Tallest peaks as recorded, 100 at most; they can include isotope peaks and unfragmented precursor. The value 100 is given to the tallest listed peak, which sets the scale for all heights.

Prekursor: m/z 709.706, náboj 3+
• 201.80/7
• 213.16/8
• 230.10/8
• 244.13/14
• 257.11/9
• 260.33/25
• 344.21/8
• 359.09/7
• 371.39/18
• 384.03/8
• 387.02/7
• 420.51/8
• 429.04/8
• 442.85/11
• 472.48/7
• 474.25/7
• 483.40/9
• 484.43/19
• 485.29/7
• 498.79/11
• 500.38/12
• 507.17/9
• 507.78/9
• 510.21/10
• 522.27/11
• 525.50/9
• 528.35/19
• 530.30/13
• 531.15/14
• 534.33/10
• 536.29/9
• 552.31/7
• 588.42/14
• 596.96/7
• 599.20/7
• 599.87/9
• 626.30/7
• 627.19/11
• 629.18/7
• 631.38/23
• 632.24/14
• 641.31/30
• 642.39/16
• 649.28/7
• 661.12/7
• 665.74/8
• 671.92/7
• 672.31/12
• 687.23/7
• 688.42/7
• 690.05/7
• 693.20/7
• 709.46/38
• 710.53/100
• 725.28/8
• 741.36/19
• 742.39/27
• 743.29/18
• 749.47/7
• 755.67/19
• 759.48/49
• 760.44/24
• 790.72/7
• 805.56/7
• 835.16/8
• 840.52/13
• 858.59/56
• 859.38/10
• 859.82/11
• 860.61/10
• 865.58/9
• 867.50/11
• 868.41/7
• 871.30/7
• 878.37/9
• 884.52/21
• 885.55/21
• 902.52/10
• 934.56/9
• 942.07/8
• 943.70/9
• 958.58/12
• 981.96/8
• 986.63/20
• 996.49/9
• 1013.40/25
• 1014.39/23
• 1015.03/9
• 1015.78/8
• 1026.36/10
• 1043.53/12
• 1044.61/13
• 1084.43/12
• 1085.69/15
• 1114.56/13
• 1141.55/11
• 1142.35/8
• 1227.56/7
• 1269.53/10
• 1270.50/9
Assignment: KGENVLNEEAGQVQTGNVLK
Conf.: 0.99
Modifications: none
Explained intensity: 30%
Precursor neutral mass: 2126.096 Da
Order not fixed by the main ion series: K1-V5, N7-E8, E9-A10, G16-V18, L19-K20
Peaks accounted for: y2 260.33, b8²⁺ 442.85, a5 500.38, y10²⁺ 522.27, b5 528.35, y5 530.30, y6 631.38, b6 641.31, b6+i 642.39, y7 759.48, y7+i 760.44, y8-H2O 840.52, y8 858.59, b8-NH3 867.50, b8-NH3+i 868.41, b8 884.52, b18²⁺ 934.56, y9 986.63, b9-NH3 996.49, b11 1141.55, b11+i 1142.35

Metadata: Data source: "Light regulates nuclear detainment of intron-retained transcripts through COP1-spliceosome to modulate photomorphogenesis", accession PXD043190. The sample originates from Arabidopsis thaliana. Recorded for this sample: genotype: DCS6 overexpression (YFP tag); treatment: immunoprecipitation bait DCS6 (YFP tag). Protease for the digest: trypsin. Spectra were recorded on Orbitrap Fusion using HCD fragmentation. Low-resolution MS/MS; allow 0.5 m/z on fragment masses.